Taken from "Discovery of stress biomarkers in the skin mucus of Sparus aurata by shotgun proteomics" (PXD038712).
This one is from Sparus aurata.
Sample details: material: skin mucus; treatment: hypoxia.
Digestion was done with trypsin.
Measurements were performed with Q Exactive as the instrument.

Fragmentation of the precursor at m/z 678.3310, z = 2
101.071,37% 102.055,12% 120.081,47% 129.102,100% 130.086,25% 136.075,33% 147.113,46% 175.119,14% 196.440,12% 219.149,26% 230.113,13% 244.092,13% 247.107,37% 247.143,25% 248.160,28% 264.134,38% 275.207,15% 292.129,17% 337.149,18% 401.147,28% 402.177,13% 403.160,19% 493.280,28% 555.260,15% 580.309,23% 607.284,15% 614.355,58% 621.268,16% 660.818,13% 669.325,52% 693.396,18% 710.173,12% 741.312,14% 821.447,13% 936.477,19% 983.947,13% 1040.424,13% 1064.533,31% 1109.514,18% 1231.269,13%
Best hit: QYQDQLSSMKK, probability 90%
Modified residues: none | Matched intensity: 54% | Bond coverage: 8 of 10 | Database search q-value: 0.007 | Protein match: POF1B helix-loop-helix domain-containing protein (pof1b, A0A671VND1) | Residues: 212-222 | Organism: Sparus aurata | Precursor neutral mass: 1354.647 Da | Order not fixed by the main ion series: Q1-Y2, S8-M9
Peak identities:
147.113	y(1)
275.207	y(2)
493.280	y(4)
580.309	y(5)
693.396	y(6)
821.447	y(7)
936.477	y(8)
1064.533	y(9)
292.129	b(2)
129.102	y(1)-H2O
130.086	y(1)-NH3
402.177	b(3)-H2O
403.160	b(3)-NH3
101.071	a(1)
264.134	a(2)
669.325	precursor-H2O^2
244.092	QD internal
136.075	immonium Y